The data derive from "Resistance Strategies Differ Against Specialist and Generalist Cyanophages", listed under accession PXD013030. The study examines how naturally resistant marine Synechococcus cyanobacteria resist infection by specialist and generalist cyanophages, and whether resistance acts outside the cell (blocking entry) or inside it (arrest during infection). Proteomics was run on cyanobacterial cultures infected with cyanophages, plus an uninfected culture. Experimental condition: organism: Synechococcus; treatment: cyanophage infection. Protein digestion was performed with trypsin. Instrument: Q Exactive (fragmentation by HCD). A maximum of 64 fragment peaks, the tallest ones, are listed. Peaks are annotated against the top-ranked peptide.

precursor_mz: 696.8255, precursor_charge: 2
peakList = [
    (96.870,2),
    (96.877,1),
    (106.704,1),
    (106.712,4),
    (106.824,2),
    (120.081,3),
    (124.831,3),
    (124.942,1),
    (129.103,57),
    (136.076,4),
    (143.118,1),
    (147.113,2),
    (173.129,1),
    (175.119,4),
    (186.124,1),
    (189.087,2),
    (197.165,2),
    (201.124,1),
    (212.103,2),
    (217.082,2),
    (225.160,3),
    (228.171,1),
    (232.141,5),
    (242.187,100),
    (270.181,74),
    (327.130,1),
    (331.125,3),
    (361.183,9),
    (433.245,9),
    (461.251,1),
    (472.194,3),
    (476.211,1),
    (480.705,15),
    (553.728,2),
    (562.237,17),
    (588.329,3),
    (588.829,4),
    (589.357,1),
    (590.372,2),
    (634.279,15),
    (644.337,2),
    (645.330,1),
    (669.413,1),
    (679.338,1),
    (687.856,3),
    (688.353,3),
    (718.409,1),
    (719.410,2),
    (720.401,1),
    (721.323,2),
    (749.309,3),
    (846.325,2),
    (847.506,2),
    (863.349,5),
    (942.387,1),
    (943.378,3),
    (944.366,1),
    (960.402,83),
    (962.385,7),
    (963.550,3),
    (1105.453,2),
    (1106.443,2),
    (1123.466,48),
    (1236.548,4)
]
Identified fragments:
129.103 → a1
136.076 → immonium Y
175.119 → y1
189.087 → int. TD-CO
212.103 → int. PN
217.082 → int. TD
232.141 → y2
242.187 → a2
270.181 → b2
327.130 → int. PND
361.183 → y3
433.245 → b3
472.194 → y9-NH3(2+)
476.211 → y4
480.705 → y9(2+)
553.728 → y10-NH3(2+)
562.237 → y10(2+)
634.279 → y6
644.337 → b5
749.309 → y7
846.325 → y8-NH3
863.349 → y8
942.387 → y9-H2O
943.378 → y9-NH3
960.402 → y9
1105.453 → y10-H2O
1106.443 → y10-NH3
1123.466 → y10
1236.548 → y11
Proposed peptide: (cam)-VLYPNDGTDEGR (confidence 0.75)
Neutral mass: 1391.636 Da